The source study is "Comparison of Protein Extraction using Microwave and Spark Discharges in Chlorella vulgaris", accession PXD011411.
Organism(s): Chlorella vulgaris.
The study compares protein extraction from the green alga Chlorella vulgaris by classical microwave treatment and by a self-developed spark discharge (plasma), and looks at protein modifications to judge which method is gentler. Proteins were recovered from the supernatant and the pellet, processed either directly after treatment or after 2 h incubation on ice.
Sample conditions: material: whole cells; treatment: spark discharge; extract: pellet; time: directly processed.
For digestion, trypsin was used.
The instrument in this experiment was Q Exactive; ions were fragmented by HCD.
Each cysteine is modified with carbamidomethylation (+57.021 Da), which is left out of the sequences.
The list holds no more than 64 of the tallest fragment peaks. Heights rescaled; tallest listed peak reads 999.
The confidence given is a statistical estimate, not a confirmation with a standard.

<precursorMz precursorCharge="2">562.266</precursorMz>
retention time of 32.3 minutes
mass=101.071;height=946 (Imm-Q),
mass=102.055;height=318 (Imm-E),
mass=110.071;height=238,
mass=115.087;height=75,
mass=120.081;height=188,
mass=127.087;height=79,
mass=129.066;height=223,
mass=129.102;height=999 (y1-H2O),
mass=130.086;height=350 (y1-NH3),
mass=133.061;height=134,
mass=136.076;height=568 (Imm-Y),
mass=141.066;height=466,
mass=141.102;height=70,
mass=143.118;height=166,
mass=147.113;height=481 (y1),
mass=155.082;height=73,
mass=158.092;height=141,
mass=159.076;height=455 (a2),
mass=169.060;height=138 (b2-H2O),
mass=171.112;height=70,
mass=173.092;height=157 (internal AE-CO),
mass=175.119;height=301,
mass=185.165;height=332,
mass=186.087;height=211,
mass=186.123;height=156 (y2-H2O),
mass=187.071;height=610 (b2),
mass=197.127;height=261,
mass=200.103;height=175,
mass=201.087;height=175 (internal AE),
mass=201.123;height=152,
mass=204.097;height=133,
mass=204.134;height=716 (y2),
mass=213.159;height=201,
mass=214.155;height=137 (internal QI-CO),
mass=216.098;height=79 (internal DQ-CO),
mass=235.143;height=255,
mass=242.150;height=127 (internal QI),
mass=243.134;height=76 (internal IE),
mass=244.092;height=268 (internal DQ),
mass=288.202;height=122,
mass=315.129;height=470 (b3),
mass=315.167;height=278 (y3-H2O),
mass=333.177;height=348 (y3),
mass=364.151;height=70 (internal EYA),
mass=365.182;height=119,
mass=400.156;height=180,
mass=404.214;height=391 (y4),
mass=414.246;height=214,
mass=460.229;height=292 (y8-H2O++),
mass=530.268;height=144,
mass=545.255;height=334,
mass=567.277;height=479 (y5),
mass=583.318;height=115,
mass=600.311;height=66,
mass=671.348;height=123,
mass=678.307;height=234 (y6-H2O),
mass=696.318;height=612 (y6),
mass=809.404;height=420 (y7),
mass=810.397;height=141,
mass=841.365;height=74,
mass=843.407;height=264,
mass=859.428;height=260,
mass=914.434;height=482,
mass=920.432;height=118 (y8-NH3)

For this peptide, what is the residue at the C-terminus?
K = lysine.

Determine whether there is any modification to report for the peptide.
No, nothing to report.

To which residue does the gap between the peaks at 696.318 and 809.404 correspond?
The spacing comes out at 113.086. That corresponds to leucine or isoleucine (L/I), residue mass 113.084.

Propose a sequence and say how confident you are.
ADQIEYAEGK
Posterior probability: 0.99

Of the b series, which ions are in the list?
b2 and b3.

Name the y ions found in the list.
y1, y2, y3, y4, y5, y6 and y7.

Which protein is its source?
isocitrate lyase (D9Q98_005380, A0A9D4TLZ2), residues 449 to 458.